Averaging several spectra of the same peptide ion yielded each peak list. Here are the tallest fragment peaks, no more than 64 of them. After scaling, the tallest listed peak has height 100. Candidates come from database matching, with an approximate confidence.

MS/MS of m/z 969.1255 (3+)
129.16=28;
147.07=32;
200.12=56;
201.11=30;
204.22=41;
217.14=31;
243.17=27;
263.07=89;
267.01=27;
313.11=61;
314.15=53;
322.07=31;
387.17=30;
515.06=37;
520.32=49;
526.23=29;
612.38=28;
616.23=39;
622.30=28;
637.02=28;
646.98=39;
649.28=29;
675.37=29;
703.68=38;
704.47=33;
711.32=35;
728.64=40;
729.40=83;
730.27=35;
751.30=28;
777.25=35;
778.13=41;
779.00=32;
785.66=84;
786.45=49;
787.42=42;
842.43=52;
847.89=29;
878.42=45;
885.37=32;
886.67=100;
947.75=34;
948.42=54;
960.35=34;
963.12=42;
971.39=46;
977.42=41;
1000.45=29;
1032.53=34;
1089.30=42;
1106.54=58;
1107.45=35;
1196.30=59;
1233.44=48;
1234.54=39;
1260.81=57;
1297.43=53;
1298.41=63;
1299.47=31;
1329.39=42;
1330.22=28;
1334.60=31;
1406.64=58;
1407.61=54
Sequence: TM[+15.9949]HETIIESVDNLGGSVEVTKEDEEK (prob. 99%)
Formula: C120H197N31O50S | Calculated mass: 2904.3546 Da | Bond coverage: 18 of 25 | Order taken from the database: T1-M2, S9-D11, N12-L13, S16-V17, D23-E25
Matched peaks: 147.07 -> y1, 520.32 -> y4, 649.28 -> y5, 777.25 -> y6, 878.42 -> y7, 977.42 -> y8, 1106.54 -> y9, 646.98 -> y11^2, 675.37 -> y12^2, 1406.64 -> y13, 703.68 -> y13^2, 1032.53 -> y19^2, 1089.30 -> y20^2, 1196.30 -> y22^2, 1260.81 -> y23^2, 1329.39 -> y24^2, 886.67 -> y24^3, 616.23 -> b5, 729.40 -> b6, 842.43 -> b7, 971.39 -> b8, 637.02 -> b11^2, 129.16 -> y1-18, 387.17 -> y3-18, 751.30 -> y14-18^2, 711.32 -> b6-18, 963.12 -> precursor-18^3, 730.27 -> b6+i, 1107.45 -> y9+i, 1407.61 -> y13+i

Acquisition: The material is from Zea mays. Method used for fragmentation: HCD. Expect fragment mass errors of up to 0.5 m/z.